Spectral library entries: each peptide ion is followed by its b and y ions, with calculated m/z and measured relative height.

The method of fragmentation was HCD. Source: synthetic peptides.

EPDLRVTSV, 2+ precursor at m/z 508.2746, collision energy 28
118.086 49 y1+
205.118 100 y2+
227.103 1 b2+
306.161 12 b5++
306.166 12 y3+
405.234 2 y4+
443.753 22 y8++
561.336 34 y5+
611.315 1 b5+
674.420 13 y6+
710.383 1 b6+
789.446 35 y7+
811.431 4 b7+
886.499 3 y8+
898.463 3 b8+

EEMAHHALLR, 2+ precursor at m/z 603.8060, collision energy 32
175.119 37 y1+
259.092 32 b2+
288.203 13 y2+
305.195 14 y5++
373.725 50 y6++
390.133 14 b3+
401.287 16 y3+
409.243 22 y7++
472.324 52 y4+
598.229 14 b5+
609.383 100 y5+
735.288 6 b6+
746.442 57 y6+
806.325 7 b7+
817.479 28 y7+
919.409 5 b8+
948.520 17 y8+
1032.493 6 b9+

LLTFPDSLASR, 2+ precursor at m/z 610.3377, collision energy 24
175.119 8 y1+
227.175 56 b2+
262.151 4 y2+
328.223 29 b3+
333.188 3 y3+
373.196 30 y7++
446.730 16 y8++
475.292 7 b4+
497.254 17 y9++
533.304 6 y5+
553.796 9 y10++
648.331 6 y6+
745.384 100 y7+
892.452 21 y8+
993.500 50 y9+

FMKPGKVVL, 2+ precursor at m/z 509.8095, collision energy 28
132.102 8 y1+
231.170 20 y2+
279.116 17 b2+
306.708 1 y6++
330.239 1 y3+
345.194 2 b6++
370.755 32 y7++
394.728 13 b7++
407.211 5 b3+
436.275 6 y8++
444.262 34 b8++
458.334 1 y4+
504.264 1 b4+
515.355 4 y5+
561.285 1 b5+
612.408 100 y6+
689.380 10 b6+
740.503 46 y7+
788.449 23 b7+
871.543 7 y8+
887.517 6 b8+

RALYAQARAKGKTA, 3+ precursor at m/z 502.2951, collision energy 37
191.103 35 y2+
228.146 4 b2+
341.230 8 b3+
376.219 4 y4+
465.767 9 b8++
501.286 6 b9++
504.293 18 b4+
565.333 27 b10++
575.330 16 b5+
593.844 25 b11++
657.891 100 b12++
703.389 6 b6+
1001.564 4 b9+
1001.585 4 y10+

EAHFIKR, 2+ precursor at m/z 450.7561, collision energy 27
175.119 25 y1+
243.111 4 b4++
303.214 11 y2+
338.146 18 b3+
350.716 100 y5++
386.235 22 y6++
416.298 21 y3+
485.214 8 b4+
563.366 52 y4+
598.298 12 b5+
700.425 11 y5+

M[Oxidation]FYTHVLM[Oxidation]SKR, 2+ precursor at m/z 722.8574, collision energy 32
175.119 100 y1+
295.111 71 b2+
303.214 10 y2+
390.246 18 y3+
443.750 31 y7++
458.174 63 b3+
494.274 31 y8++
537.281 28 y4+
575.805 44 y9++
649.340 15 y10++
650.365 96 y5+
696.281 23 b5+
749.434 55 y6+
795.349 15 b6+
886.493 72 y7+
908.433 14 b7+
987.540 61 y8+
1150.604 37 y9+

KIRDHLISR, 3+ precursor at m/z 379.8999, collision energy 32
175.119 71 y1+
257.161 3 b4++
262.151 41 y2+
313.193 9 y5++
325.690 15 b5++
370.706 4 y6++
375.235 100 y3+
382.232 5 b6++
398.287 3 b3+
448.757 17 y7++
488.319 40 y4+
505.299 66 y8++
513.314 16 b4+
625.378 18 y5+
650.373 15 b5+
740.405 9 y6+

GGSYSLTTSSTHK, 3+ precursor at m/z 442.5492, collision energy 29
115.050 38 b2+
147.113 21 y1+
202.082 23 b3+
236.629 5 y4++
280.145 21 y5++
284.172 19 y2+
330.669 26 y6++
381.193 33 y7++
385.219 18 y3+
437.735 24 y8++
452.178 5 b5+
472.251 73 y4+
481.251 98 y9++
559.283 100 y5+
562.783 58 y10++
606.299 39 y11++
660.331 95 y6+
761.379 88 y7+
874.463 17 y8+
961.495 29 y9+

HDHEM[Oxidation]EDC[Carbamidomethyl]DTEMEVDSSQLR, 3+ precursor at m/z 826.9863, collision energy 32
175.119 10 y1+
535.669 13 b8++
590.326 64 y5+
593.182 69 b9++
643.706 61 b10++
705.353 100 y6+
708.227 85 b11++
773.748 12 b12++
804.421 96 y7+
838.269 15 b13++
910.300 10 b7+
933.464 81 y8+
1064.504 64 y9+
1185.357 17 b9+
1193.547 31 y10+

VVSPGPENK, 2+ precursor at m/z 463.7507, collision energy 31
147.113 5 y1+
199.144 57 b2+
261.156 5 y2+
286.176 16 b3+
321.166 34 y6++
364.682 29 y7++
487.251 10 y4+
544.273 27 y5+
641.325 60 y6+
728.357 100 y7+
827.426 7 y8+

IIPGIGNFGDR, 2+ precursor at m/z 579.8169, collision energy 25
175.119 1 y1+
227.175 5 b2+
290.146 1 y2+
324.228 1 b3+
347.167 1 y3+
381.250 1 b4+
389.696 1 y7++
418.206 1 y8++
466.733 100 y9++
494.236 1 y4+
494.334 1 b5+
523.275 1 y10++
551.355 1 b6+
608.279 1 y5+
665.300 2 y6+
778.384 1 y7+
835.406 1 y8+
932.458 9 y9+